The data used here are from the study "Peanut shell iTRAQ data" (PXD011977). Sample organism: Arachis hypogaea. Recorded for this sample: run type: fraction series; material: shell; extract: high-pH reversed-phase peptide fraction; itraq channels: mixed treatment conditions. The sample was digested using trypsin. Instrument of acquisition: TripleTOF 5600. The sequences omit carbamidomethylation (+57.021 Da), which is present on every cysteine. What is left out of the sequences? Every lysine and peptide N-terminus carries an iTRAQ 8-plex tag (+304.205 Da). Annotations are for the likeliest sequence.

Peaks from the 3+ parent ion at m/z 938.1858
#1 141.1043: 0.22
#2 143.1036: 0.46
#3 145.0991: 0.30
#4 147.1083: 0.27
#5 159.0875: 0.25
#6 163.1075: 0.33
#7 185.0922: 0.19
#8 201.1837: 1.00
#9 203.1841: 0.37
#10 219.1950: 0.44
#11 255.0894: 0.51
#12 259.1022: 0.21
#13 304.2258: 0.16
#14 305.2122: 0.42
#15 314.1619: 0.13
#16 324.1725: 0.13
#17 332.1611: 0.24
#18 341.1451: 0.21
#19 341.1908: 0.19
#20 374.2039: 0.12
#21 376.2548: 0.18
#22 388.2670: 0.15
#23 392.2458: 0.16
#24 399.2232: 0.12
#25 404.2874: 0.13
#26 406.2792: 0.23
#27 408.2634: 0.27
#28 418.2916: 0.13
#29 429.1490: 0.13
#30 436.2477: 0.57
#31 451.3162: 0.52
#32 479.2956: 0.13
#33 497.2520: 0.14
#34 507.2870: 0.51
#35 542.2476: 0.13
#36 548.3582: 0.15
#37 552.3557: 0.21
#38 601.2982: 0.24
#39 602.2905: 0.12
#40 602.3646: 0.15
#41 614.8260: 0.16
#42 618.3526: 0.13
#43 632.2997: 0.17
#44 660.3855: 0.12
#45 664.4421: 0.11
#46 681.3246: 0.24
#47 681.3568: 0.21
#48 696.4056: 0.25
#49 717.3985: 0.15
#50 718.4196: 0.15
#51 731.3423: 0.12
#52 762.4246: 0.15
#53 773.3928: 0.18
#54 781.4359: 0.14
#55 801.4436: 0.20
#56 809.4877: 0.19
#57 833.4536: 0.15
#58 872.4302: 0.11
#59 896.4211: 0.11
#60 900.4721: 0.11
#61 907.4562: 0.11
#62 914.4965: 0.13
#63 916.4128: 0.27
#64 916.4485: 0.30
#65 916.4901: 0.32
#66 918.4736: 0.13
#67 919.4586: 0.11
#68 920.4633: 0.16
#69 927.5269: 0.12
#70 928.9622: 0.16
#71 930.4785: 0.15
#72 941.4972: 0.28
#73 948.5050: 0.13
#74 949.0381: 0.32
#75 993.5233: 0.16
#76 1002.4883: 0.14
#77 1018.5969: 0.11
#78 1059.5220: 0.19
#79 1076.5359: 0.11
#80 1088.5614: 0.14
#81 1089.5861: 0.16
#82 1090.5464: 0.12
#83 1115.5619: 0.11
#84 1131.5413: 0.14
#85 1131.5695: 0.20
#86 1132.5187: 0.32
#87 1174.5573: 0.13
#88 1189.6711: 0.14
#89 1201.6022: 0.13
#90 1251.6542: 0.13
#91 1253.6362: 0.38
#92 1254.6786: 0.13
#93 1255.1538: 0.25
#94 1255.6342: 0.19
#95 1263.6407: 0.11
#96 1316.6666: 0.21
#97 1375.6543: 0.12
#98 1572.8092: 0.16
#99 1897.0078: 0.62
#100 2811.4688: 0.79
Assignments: 305.2122 whole tag | 408.2634 a1 | 436.2477 b1 | 451.3162 y1 | 479.2956 a2 | 507.2870 b2 | 552.3557 y2 | 696.4056 y4 | 809.4877 y5 | 872.4302 b12²⁺ | 916.4485 b5 | 920.4633 b13-NH3²⁺ | 928.9622 b13²⁺ | 949.0381 y14²⁺ | 1002.4883 b14²⁺ | 1897.0078 y14
Putative peptide: MAFFDPSRPQDFLFISGTK - high, 99%
Modifications: only the fixed ones
Error: +16.9 ppm
Backbone bonds with an ion: 9 of 18
Source protein: sulfate adenylyltransferase (Ahy_B09g100174, A0A444XW34)
Residues: 402-420